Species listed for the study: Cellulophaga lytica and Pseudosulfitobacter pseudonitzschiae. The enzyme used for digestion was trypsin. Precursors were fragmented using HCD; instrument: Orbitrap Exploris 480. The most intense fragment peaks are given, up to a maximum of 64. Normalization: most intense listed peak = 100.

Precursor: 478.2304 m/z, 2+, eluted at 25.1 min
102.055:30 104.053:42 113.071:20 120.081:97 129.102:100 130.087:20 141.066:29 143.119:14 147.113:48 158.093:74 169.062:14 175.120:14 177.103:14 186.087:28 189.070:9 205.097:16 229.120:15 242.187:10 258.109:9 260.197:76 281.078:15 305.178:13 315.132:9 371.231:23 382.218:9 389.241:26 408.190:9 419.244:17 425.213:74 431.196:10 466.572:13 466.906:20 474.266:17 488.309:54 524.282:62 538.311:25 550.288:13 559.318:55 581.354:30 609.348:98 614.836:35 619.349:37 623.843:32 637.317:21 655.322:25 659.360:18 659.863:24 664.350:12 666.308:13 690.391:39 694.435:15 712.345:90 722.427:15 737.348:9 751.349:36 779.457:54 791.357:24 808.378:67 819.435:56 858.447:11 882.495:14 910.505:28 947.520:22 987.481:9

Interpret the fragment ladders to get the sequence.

Neutral precursor mass: 954.446 Da, from m/z 478.2304 at charge 2+.

y ladder, starting at 19.018 for water plus a proton, read from the C-terminus:
y1 175.120: +156.102 = R
y3 419.244: +244.124 = a gap that fits F + P, or L/I + M (order open)
y4 550.288: +131.044 = M
y5 637.317: +87.029 = S
y6 751.349: +114.032 = N
y7 808.378: +57.029 = G
Last y ion to MH+: 147.08 = F

These steps get as far as FGNSM<gap 244.124>R, leaving the gaps open.

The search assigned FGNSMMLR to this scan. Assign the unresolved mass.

Gap 244.124 -> ML (244.125)
Its calculated mass is 954.442 Da, and the precursor gives 954.446.

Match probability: 0.99
Peak identities: {"imm. M": 104.053, "imm. F": 120.081, "y1-17": 158.093, "y1": 175.120, "a2": 177.103, "b2": 205.097, "y3": 419.244, "y4": 550.288, "y5": 637.317, "y6": 751.349, "y7-17": 791.357, "y7": 808.378}
Probably mixed in: NAEGLKEAMVEIK/3 at m/z 477.92, with y1 147.113, b2 186.087, y2 260.197, b3 315.132, y3 389.241, y4 488.309, y5 619.349, y8 947.520